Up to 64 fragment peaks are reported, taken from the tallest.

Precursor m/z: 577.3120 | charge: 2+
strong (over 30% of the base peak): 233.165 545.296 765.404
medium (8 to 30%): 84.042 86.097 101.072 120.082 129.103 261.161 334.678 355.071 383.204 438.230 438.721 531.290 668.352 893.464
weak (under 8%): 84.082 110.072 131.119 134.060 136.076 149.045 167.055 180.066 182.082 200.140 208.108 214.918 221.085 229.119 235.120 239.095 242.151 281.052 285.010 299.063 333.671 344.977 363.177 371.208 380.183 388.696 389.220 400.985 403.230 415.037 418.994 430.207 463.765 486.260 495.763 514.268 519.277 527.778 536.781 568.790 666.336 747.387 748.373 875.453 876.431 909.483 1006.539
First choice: FLQPHQREV
Certainty: 99%
PTMs: none
Elemental formula: C52H80N16O14
Precursor error: +4.7 ppm
Bonds covered: 6 of 8
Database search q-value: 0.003
Taxon: Homo sapiens
Assignments:
| m/z | ion |
|---|---|
| 86.097 | immonium L/I |
| 101.072 | immonium Q |
| 110.072 | immonium H |
| 120.082 | immonium F |
| 229.119 | y2-H2O |
| 233.165 | a2 |
| 235.120 | PH internal |
| 242.151 | LQ internal |
| 261.161 | b2 |
| 334.678 | y5 2+ |
| 363.177 | QPH internal |
| 371.208 | b3-H2O |
| 383.204 | y6 2+ |
| 389.220 | b3 |
| 403.230 | y3 |
| 438.230 | y7-H2O 2+ |
| 438.721 | y7-NH3 2+ |
| 514.268 | y4-NH3 |
| 519.277 | PHQR internal |
| 531.290 | y4 |
| 568.790 | p-NH3 2+ |
| 668.352 | y5 |
| 747.387 | y6-H2O |
| 748.373 | y6-NH3 |
| 765.404 | y6 |
| 875.453 | y7-H2O |
| 876.431 | y7-NH3 |
| 893.464 | y7 |
| 1006.539 | y8 |

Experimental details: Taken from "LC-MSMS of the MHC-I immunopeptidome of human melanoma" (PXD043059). Sample species: Homo sapiens. The sample: extract: MHC class I immunoprecipitated peptides. The analysis was done without digesting the sample with a protease. Analysis was carried out on orbitrap.